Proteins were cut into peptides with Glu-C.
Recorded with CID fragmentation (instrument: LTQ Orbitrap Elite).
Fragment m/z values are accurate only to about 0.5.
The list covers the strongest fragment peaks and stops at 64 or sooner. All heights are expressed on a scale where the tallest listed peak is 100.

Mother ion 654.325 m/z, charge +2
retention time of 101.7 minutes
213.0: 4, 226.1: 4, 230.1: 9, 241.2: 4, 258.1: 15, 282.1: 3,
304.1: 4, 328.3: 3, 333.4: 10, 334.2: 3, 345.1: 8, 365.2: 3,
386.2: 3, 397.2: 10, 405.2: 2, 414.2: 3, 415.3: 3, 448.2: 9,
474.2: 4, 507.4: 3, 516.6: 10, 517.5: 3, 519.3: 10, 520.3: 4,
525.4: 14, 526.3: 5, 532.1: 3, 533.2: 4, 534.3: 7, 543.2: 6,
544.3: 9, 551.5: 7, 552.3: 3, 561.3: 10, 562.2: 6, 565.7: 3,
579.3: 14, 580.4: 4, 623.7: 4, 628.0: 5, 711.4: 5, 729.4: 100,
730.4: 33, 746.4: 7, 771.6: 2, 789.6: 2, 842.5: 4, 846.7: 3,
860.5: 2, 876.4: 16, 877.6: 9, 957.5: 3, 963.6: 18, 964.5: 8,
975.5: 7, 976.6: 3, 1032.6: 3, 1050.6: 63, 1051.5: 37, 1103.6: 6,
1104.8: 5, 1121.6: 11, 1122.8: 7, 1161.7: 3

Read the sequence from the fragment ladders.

From precursor m/z 654.325 and charge 2+, the neutral mass comes to 1306.635 Da.

y ladder (C-terminus first), start = water + proton (19.018):
y2 333.4: +314.4 = possibly K/Q + W
y3 448.2: +114.8 = D
y4 519.3: +71.1 = A
y6 729.4: +210.1 = possibly L/I + P
y7 876.4: +147.0 = F
y8 963.6: +87.2 = S
y9 1050.6: +87.0 = S
y10 1121.6: +71.0 = A
Spacing between the final y ion and MH+: 186.0 = W

b ladder from the N-terminus, baseline proton = 1.007:
b2 258.1: +257.1 = possibly A + W, or C(+57.02) + P, or E + K/Q, or R + T
b3 345.1: +87.0 = S
b5 579.3: +234.2 = possibly A + Y, or F + S, or H + P, or M(+15.99) + S
b ion 860.5: +281.2 = a stretch that the mass alone does not identify
b ion 975.5: +115.0 = D
From the last b ion to the whole peptide (MH+ - H2O): 314.1 = possibly K/Q + W

These steps get as far as WASSF(210.1 Da)AD(314.4 Da), leaving the gaps open.

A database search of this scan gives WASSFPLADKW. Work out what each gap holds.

210.1: PL, 210.137 by calculation
314.4: KW, 314.174 by calculation
Total: 1306.635 Da calculated, 1306.635 Da from the precursor.

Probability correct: 99%
Annotation:
333.4 → y2
448.2 → y3
519.3 → y4
729.4 → y6
876.4 → y7
963.6 → y8
1050.6 → y9
1121.6 → y10
258.1 → b2
345.1 → b3
579.3 → b5
860.5 → b8
975.5 → b9
711.4 → y6-H2O
1032.6 → y9-H2O
414.2 → b4-H2O
842.5 → b8-H2O
957.5 → b9-H2O
230.1 → a2
561.3 → b5-H2O or y10 2+
520.3 → y4 13C
580.4 → b5 13C
730.4 → y6 13C
877.6 → y7 13C
964.5 → y8 13C
976.6 → b9 13C
1051.5 → y9 13C
1122.8 → y10 13C